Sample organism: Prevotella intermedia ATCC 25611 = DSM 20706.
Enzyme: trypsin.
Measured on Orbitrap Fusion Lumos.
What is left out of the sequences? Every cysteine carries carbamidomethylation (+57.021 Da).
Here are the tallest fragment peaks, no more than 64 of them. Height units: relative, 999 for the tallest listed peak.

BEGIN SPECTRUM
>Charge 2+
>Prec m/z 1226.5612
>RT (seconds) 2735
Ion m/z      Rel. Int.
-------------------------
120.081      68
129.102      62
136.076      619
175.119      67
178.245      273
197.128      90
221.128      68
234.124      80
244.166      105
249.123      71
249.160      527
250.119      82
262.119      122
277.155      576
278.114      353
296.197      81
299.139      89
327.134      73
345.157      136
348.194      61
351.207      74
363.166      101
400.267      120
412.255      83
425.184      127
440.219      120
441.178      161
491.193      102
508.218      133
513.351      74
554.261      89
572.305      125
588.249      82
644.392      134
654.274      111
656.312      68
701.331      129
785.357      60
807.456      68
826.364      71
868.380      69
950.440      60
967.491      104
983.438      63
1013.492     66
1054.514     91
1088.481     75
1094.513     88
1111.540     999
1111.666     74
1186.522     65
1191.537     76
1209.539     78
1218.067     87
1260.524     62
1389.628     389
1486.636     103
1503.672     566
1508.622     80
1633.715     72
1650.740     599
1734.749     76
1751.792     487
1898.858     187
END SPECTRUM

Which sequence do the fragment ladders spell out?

The 2+ precursor ion, m/z 1226.5612, has neutral mass 2451.108 Da.

y ions: C-terminus first, starting mass water plus a proton (19.018):
y2 244.166: +225.148 = a gap (could be K + P, in either order)
y3 400.267: +156.101 = R
y4 513.351: +113.084 = L/I
y5 644.392: +131.041 = M
y6 807.456: +163.064 = Y
y7 967.491: +160.035 = C(+57.02)
y8 1054.514: +87.023 = S
y9 1111.540: +57.026 = G
y11 1389.628: +278.088 = a gap (could be D + Y, or M + M(+15.99), in either order)
y12 1503.672: +114.044 = N
y13 1650.740: +147.068 = F
y14 1751.792: +101.052 = T
y15 1898.858: +147.066 = F
What remains between the final y ion and the whole peptide (MH+)? 553.26 = a stretch that the mass alone does not identify

b-ion series, N-terminus onward, starting at 1.007 (a proton):
b2 277.155: +276.148 = a gap (could be L/I + Y, in either order)
b3 440.219: +163.064 = Y
b4 554.261: +114.042 = N
b5 701.331: +147.070 = F

The steps fix [gap 276.148]YNFTFN[gap 278.088]GSCYMLR[gap 225.148], where a mass stands for residues that they leave open. L stands for leucine or isoleucine, which have the same mass.

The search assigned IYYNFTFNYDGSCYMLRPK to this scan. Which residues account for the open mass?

276.148: IY, 276.147 by calculation
278.088: YD, 278.090 by calculation
225.148: PK, 225.148 by calculation
Total: 2451.103 Da calculated, 2451.108 Da from the precursor.

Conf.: confident
Assigned peaks: 120.081 is imm(F), 129.102 is y1-H2O, 136.076 is imm(Y), 221.128 is int(FT-CO), 234.124 is int(NF-CO), 244.166 is y2, 249.123 is int(FT), 249.160 is a2, 250.119 is int(YN-CO), 262.119 is int(NF), 277.155 is b2, 278.114 is int(YN), 299.139 is int(YY-CO), 327.134 is int(YY), 345.157 is int(NFT-H2O), 363.166 is int(NFT), 400.267 is y3, 425.184 is int(YNF), 440.219 is b3, 441.178 is int(YYN), 513.351 is y4, 554.261 is b4, 588.249 is int(YYNF), 644.392 is y5, 701.331 is b5, 785.357 is b6-NH3, 807.456 is y6, 967.491 is y7, 1054.514 is y8, 1088.481 is y17^2, 1094.513 is y9-NH3, 1111.540 is y9, 1389.628 is y11, 1486.636 is y12-NH3, 1503.672 is y12, 1633.715 is y13-NH3, 1650.740 is y13, 1734.749 is y14-NH3, 1751.792 is y14, 1898.858 is y15